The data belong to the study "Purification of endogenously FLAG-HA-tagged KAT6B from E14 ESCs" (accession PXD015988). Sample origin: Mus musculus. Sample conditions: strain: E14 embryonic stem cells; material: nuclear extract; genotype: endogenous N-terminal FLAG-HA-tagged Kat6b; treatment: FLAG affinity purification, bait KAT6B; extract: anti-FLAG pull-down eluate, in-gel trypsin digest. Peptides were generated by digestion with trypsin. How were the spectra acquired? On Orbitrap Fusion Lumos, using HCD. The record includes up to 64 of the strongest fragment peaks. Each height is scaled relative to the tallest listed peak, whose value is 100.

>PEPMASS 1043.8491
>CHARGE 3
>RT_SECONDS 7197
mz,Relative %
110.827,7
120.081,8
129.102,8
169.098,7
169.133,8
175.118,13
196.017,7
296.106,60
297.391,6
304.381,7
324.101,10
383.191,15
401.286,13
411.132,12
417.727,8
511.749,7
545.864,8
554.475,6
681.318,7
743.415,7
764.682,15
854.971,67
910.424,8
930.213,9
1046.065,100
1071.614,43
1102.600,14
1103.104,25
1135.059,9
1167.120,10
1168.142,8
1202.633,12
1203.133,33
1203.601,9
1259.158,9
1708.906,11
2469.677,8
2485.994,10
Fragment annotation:
| m/z | ion |
|---|---|
| 175.118 | y1 +R |
| 401.286 | y3 +II |
| 1071.614 | y9 |
| 1708.906 | y15 |
| 854.971 | y15(2+) |
| 1046.065 | y19(2+) |
| 1102.600 | y20(2+) +I |
| 1167.120 | y21(2+) +E |
| 1202.633 | y22(2+) +A |
| 324.101 | b2 +C[+57.0215]Y |
| 411.132 | b3 +S |
| 296.106 | a2 |
| 169.098 | int(PA) |
| 383.191 | int(PAVD) |
| 120.081 | imm. F |
| 1103.104 | y20(2+) 13C |
| 1203.133 | y22(2+) 13C |
Best hit: C[+57.0215]YSDSLAEIPAVDPNSPNKPPLTFDIIR - 90%
Molecular formula: C139H217N35O45S; Precursor error: -7.5 ppm; Explained intensity: 72%; Backbone bonds with an ion: 10 of 27; Protein match: Protein polybromo-1 (Pbrm1, Q8BSQ9); Residues: 799-826; Observed mass: 3128.525 Da